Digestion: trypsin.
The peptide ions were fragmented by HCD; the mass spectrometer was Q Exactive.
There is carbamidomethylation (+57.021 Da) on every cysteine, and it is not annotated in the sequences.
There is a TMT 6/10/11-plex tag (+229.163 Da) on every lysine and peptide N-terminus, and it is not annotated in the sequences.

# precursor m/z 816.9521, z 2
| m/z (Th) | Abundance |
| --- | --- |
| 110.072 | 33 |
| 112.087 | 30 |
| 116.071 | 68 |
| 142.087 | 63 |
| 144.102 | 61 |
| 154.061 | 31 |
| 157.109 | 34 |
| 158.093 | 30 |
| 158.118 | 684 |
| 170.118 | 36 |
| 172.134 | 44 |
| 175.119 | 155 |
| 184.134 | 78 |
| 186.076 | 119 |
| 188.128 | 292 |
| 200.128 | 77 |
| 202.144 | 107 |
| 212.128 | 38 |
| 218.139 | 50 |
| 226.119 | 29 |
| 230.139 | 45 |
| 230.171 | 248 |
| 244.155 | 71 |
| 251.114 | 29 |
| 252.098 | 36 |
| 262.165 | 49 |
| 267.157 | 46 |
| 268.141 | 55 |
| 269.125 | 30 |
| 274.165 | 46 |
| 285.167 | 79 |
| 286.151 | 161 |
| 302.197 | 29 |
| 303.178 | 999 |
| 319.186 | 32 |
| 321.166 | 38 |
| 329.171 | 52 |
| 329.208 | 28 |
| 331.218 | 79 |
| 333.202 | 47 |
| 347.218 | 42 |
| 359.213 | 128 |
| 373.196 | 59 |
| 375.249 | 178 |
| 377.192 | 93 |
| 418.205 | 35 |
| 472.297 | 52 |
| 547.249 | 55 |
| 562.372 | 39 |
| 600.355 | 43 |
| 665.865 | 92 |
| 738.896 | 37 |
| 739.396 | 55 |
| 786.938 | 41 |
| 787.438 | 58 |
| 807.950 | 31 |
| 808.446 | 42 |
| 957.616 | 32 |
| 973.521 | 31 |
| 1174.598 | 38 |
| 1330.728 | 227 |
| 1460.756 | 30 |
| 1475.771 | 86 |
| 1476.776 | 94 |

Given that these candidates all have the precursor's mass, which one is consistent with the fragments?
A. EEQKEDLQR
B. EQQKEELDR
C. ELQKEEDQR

C fits best. The number of matched b and y ions is 5 for A, 2 for B and 10 for C.

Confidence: 0.99
Explained peaks:
- y1, 175.119
- y2, 303.178
- y3, 418.205
- y4, 547.249
- b1, 359.213
- b2, 472.297
- b3, 600.355
- b4, 957.616
- b7, 1330.728
- b7^2, 665.865
- y1-H2O, 157.109
- y1-NH3, 158.093
- y2-H2O, 285.167
- y2-NH3, 286.151
- a1, 331.218
- p-H2O^2, 807.950
- p-NH3^2, 808.446
- Imm-R-NH3, 112.087
- whole tag, 230.171